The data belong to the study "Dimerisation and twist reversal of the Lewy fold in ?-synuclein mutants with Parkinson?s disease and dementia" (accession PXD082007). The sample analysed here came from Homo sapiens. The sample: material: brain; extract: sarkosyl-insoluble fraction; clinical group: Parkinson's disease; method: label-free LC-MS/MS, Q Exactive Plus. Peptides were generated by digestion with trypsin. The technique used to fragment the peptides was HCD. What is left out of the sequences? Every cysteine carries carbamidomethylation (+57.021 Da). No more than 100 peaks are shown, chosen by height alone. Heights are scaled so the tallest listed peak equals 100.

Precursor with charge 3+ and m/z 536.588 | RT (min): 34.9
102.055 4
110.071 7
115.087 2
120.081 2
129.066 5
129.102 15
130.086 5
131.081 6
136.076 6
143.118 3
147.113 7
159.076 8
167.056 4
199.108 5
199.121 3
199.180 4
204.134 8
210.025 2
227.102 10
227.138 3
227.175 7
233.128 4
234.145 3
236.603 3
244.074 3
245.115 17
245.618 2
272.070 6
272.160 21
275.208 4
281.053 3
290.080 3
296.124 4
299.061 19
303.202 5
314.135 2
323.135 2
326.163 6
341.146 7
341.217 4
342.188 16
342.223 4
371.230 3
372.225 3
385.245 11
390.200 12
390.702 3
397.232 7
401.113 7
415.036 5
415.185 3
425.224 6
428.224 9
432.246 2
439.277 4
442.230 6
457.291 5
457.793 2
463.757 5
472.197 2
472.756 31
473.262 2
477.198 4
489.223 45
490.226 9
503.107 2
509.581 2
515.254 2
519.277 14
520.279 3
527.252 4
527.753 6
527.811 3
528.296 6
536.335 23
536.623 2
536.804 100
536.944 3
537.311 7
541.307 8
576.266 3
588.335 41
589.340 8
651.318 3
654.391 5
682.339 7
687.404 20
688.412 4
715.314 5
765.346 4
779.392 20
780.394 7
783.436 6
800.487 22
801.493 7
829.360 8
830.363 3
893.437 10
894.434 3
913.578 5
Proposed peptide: RGQM[Oxidation]PENPYSEVGK
P(correct): 0.99
Molecular formula: C67H106N20O24S; Theoretical neutral mass: 1606.7410 Da; Share of listed intensity explained: 33%; Cleavages seen: 10 of 13; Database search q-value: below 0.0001; Protein match: SH3 and multiple ankyrin repeat domains protein 2 (SHANK2, Q9UPX8); Taxon: Homo sapiens; Order not shown by the fragments: R1-Q3, P5-E6
What each peak is:
* 147.113 = y1
* 204.134 = y2
* 303.202 = y3
* 432.246 = y4
* 519.277 = y5
* 682.339 = y6
* 779.392 = y7
* 390.200 = y7(2+)
* 893.437 = y8
* 342.188 = b3
* 489.223 = b4
* 245.115 = b4(2+)
* 715.314 = b6
* 829.360 = b7
* 415.185 = b7(2+)
* 129.102 = y1-H2O
* 130.086 = y1-NH3
* 425.224 = b4-CH4SO
* 472.197 = b4-NH3
* 236.603 = b4-NH3(2+)
* 651.318 = b6-CH4SO
* 515.254 = prec-CH4SO(3+)
* 323.135 = int(PEN-H2O)
* 341.146 = int(PEN)
* 477.198 = int(PYSE)
* 576.266 = int(PYSEV)
* 102.055 = immonium E
* 136.076 = immonium Y
* 245.618 = b4(2+) iso1
* 390.702 = y7(2+) iso1
* 490.226 = b4 iso1
* 520.279 = y5 iso1
* 780.394 = y7 iso1
* 830.363 = b7 iso1
* 894.434 = y8 iso1
Looks chimeric with: SAILVPSEKK (2+), giving b2 159.076, b3 272.160, y2 275.208, b4 385.245, y5 588.335, y6 687.404, y7 800.487